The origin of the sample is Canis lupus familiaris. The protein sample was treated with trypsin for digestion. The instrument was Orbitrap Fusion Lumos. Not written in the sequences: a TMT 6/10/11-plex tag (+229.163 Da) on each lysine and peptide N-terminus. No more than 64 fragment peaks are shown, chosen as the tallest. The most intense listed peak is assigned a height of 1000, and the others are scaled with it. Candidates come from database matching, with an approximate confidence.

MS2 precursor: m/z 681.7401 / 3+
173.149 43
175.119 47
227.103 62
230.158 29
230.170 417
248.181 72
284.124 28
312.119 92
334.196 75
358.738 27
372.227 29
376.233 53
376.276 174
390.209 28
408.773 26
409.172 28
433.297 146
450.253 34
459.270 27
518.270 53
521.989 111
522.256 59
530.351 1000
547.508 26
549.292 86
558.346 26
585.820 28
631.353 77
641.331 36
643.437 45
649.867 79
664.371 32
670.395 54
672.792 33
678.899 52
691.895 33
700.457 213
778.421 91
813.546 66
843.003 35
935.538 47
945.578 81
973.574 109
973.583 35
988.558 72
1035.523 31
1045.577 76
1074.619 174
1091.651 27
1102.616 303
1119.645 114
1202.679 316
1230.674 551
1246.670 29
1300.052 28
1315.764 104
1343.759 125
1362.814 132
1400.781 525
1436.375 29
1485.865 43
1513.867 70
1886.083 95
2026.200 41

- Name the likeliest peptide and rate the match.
  EKQEEQIGLPGK - very strong

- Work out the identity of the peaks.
  tag ion 230.170; b2 2+ 358.738; y1 376.276; y2 433.297; y3 530.351; y4 643.437; y10 2+ 664.371; b8-H2O 2+ 691.895; y5 700.457; y6 813.546; y11 2+ 843.003; a4 945.578; b4 973.574; a5 1074.619; b5 1102.616; a6 1202.679; b6 1230.674; a7 1315.764; b7 1343.759; b8 1400.781; a9 1485.865; b9 1513.867

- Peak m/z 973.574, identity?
  Assignment for m/z 973.574: b4, i.e. the first 4 residues (EKQE), charge 1+.

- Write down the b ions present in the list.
  b2, b4, b5, b6, b7, b8 and b9.